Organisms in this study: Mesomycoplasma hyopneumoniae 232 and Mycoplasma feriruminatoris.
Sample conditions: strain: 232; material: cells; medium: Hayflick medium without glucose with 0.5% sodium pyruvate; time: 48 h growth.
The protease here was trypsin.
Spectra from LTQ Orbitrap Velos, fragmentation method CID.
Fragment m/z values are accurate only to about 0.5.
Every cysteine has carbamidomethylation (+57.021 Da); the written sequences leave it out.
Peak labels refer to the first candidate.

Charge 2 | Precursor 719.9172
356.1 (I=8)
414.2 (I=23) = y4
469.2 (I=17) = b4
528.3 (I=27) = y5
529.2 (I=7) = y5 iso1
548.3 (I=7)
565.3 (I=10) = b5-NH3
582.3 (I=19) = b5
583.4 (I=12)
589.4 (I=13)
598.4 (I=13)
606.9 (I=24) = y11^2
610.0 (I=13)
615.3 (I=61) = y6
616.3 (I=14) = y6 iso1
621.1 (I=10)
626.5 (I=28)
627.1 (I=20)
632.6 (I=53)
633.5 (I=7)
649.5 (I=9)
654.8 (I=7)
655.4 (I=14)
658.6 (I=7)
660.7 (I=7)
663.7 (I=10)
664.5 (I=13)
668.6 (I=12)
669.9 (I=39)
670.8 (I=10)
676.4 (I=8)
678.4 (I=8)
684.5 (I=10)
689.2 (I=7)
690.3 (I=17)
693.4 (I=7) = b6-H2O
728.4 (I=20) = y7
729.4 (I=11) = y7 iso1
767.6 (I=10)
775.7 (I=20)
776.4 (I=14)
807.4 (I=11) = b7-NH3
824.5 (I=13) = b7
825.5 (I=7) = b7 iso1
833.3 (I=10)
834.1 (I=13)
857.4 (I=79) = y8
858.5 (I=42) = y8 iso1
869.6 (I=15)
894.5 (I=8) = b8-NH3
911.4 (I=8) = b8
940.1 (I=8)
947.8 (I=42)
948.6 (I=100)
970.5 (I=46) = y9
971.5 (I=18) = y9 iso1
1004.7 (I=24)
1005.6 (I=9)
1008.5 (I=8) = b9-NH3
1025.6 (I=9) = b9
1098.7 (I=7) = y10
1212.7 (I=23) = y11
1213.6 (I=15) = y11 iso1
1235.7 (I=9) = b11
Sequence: IINQLEISNPIGK [confident, 99%]
Calculated monoisotopic mass: 1437.8191 Da
Error: +0.5 ppm
Cleavages seen: 9 of 12
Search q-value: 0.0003
Observed mass: 1437.820 Da